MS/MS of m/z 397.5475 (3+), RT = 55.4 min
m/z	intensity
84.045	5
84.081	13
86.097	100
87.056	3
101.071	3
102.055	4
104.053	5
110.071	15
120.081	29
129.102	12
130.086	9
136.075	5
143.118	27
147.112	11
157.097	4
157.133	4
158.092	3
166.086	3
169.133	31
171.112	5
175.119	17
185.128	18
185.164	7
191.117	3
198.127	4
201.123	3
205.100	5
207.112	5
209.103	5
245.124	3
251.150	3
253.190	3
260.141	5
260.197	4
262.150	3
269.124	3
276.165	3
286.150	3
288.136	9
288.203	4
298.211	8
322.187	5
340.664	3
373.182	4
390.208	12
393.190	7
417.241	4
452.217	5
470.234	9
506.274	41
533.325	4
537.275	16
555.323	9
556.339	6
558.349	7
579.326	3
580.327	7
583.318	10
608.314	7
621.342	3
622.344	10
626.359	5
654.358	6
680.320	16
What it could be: {"ERPSLAFNTR": "secure"}
PTMs: none
Formula: C51H83N17O16
Calculated monoisotopic mass: 1189.6204 Da
Error: +0.3 ppm
Share of listed intensity explained: 41%
Bond coverage: 7 of 9
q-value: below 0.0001
From protein: E3 ubiquitin-protein ligase RNF169 (Rnf169, E9Q7F2)
Observed mass: 1189.621 Da
Assignments: 84.05 (immonium E-H2O), 86.10 (immonium L/I), 87.06 (immonium N), 102.06 (a(1)), 120.08 (immonium F), 158.09 (y(1)-NH3), 175.12 (y(1)), 269.12 (b(2)-NH3), 276.17 (y(2)), 286.15 (b(2)), 373.18 (y(3)-NH3), 390.21 (y(3)), 470.23 (b(4)), 537.28 (y(4)), 555.32 (a(5)), 583.32 (b(5)), 608.31 (y(5)), 626.36 (a(6)), 654.36 (b(6))

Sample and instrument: Origin (species): Mus musculus. Sample conditions: strain: Pkd1 flox/flox; Pax8rtTA; TetOCre; material: primary kidney cell culture; extract: anti-Anks3 immunoprecipitate, 75 kDa gel band. Proteins were digested with trypsin. Instrument used: Q Exactive Plus.